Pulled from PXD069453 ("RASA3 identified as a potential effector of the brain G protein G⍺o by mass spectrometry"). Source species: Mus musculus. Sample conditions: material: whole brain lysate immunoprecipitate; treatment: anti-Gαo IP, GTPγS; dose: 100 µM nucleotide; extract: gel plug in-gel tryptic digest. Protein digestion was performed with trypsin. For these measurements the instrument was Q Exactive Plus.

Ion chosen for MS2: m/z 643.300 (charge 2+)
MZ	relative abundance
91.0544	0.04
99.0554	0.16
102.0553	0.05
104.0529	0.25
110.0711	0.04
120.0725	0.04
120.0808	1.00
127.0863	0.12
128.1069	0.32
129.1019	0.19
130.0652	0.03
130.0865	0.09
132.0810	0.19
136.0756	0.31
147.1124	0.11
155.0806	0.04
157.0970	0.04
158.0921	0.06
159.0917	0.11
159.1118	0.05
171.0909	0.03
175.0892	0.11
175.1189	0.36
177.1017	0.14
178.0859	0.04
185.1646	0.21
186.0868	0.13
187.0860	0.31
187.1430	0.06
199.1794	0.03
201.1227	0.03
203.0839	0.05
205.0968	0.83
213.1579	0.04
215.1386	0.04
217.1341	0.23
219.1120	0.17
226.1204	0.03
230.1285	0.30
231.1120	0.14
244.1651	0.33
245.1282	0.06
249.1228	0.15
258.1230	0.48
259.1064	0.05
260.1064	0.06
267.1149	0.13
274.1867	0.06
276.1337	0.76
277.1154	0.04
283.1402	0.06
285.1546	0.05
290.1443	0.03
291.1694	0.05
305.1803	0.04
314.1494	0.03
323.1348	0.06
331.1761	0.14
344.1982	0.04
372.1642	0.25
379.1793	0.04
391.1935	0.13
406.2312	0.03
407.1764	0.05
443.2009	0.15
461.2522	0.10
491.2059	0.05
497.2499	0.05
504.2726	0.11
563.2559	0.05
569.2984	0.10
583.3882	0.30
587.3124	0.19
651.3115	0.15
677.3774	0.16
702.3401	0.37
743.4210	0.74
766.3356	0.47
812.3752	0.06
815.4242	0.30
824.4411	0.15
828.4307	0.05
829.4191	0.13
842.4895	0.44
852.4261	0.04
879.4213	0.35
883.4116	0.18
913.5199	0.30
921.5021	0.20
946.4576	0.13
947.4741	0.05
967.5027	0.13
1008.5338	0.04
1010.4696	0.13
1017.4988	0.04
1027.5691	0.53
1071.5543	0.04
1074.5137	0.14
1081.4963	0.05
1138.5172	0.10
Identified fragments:
| m/z | ion |
|---|---|
| 120.0808 | immonium F |
| 205.0968 | b(2) |
| 276.1337 | b(3) |
| 258.1230 | b(3)-H2O |
| 766.3356 | y(6) |
| 702.3401 | y(6)-CH4SO |
| 175.1189 | y(1) |
| 879.4213 | y(7) |
| 187.0860 | b(2)-H2O |
| 815.4242 | y(7)-CH4SO |
| 104.0529 | immonium M |
| 587.3124 | y(5)-CH4SO |
| 651.3115 | y(5) |
| 177.1017 | a(2) |
| 946.4576 | y(8)-CH4SO |
| 1010.4696 | y(8) |
| 391.1935 | y(3) |
| 504.2726 | y(4) |
| 1138.5172 | y(10) |
| 260.1064 | int GAM |
| 158.0921 | y(1)-NH3 |
| 407.1764 | b(4) |
| 1081.4963 | y(9) |
| 1017.4988 | y(9)-CH4SO |
| 379.1793 | a(4) |
| 290.1443 | y(2) |
Peptide: FGAMLDM[Oxidation]LTDR, probability 0.99
PTMs: oxidation on M7
Molecular formula: C54H88N14O18S2
Calculated monoisotopic mass: 1284.5842 Da
Explained intensity: 43%
Bond coverage: 10 of 10
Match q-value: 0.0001
Organism: Mus musculus
Further peaks fit a co-eluting peptide: AWNAVC[Carbamidomethyl]PLVVR, 2+, precursor 642.85. Ions: y(2) 274.1867, b(3) 372.1642, b(4) 443.2009, y(5) 583.3882, y(6) 743.4210, y(7) 842.4895, y(9) 1027.5691